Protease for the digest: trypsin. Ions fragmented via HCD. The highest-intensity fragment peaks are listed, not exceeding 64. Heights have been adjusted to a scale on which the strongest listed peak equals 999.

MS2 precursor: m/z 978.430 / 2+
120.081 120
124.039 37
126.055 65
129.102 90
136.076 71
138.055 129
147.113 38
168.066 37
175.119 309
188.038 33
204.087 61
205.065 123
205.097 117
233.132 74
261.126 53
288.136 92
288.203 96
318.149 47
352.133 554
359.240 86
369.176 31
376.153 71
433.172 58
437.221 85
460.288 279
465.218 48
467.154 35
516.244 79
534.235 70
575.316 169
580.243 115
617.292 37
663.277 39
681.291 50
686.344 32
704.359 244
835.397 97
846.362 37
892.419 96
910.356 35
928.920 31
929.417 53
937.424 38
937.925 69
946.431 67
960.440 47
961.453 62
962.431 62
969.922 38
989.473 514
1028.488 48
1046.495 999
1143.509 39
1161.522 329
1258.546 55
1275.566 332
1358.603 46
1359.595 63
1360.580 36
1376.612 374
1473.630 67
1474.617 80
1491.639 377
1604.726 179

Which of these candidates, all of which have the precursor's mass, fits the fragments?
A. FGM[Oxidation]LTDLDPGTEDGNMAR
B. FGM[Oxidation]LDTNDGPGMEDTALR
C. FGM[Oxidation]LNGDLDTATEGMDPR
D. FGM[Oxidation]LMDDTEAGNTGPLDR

The answer is B. The number of matched b and y ions is 9 for A, 21 for B, 6 for C and 7 for D.

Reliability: 0.99
Fragment ions: 1046.495 y10, 352.133 b3, 989.473 y9, 1491.639 y14, 1376.612 y13, 1275.566 y12, 1161.522 y11, 175.119 y1, 460.288 y4, 704.359 y6, 1604.726 y15, 575.316 y5, 205.065 GM[Oxidation] internal, 120.081 immonium F, 205.097 b2, 580.243 b5, 835.397 y7, 892.419 y8, 288.203 y2, 288.136 b3-CH4SO, 359.240 y3, 437.221 a4, 1474.617 y14-NH3, 516.244 b5-CH4SO, 233.132 M[Oxidation]L-CO internal, 376.153 M[Oxidation]LD internal, 1473.630 y14-H2O, 946.431 parent-CH4SO²⁺, 1359.595 y13-NH3, 433.172 GM[Oxidation]LD internal, 1258.546 y12-NH3, 261.126 M[Oxidation]L internal, 681.291 b6, 1028.488 y10-H2O, 465.218 b4, 318.149 GM[Oxidation]L internal, 1358.603 y13-H2O, 663.277 b6-H2O, 1143.509 y11-H2O, 969.922 parent-NH3²⁺, 617.292 b6-CH4SO, 846.362 b8-CH4SO, 910.356 b8, 686.344 y6-H2O